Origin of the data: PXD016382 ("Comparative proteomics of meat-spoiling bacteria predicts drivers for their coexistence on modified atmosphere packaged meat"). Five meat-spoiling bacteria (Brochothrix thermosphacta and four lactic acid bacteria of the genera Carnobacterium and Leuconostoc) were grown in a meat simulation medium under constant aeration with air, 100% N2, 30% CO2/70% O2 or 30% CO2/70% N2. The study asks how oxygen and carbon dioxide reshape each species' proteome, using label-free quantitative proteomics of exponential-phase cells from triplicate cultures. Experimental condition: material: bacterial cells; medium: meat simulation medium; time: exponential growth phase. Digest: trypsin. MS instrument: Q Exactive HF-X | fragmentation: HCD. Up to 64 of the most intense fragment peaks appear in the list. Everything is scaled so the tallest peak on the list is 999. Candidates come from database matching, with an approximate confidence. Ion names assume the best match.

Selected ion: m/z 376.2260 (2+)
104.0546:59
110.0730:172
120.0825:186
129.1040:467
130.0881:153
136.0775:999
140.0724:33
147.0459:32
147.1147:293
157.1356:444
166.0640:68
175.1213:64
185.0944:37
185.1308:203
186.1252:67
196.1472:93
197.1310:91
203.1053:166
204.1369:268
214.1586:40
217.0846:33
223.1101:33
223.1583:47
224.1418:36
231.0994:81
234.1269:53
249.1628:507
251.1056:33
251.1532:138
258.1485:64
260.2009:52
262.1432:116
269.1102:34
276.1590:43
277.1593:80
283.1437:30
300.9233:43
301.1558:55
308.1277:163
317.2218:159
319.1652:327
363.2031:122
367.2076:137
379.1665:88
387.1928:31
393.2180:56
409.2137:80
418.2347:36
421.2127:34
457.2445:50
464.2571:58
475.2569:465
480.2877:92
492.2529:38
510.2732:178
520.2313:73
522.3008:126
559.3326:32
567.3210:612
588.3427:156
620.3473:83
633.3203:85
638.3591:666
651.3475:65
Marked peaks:
y1 +K	147.1147
y2 +I	260.2009
y3 +G	317.2218
y4 +Y	480.2877
y5 +S	567.3210
y6 +A	638.3591
b2 +LA	185.1308
b5 +SYG	492.2529
y1-H2O	129.1040
y1-NH3	130.0881
y6-H2O	620.3473
a2	157.1356
a5	464.2571
int. SY-CO	223.1101
int. SY	251.1056
int. SYG	308.1277
int. ASYG	379.1665
int. SYGI	421.2127
immonium Y	136.0775
Putative peptide: LASYGIK
Estimated confidence: high
PTMs: none
Calculated monoisotopic mass: 750.4276 Da
Mass error: +13.1 ppm
Bond coverage: 6 of 6
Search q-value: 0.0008
Precursor neutral mass: 750.437 Da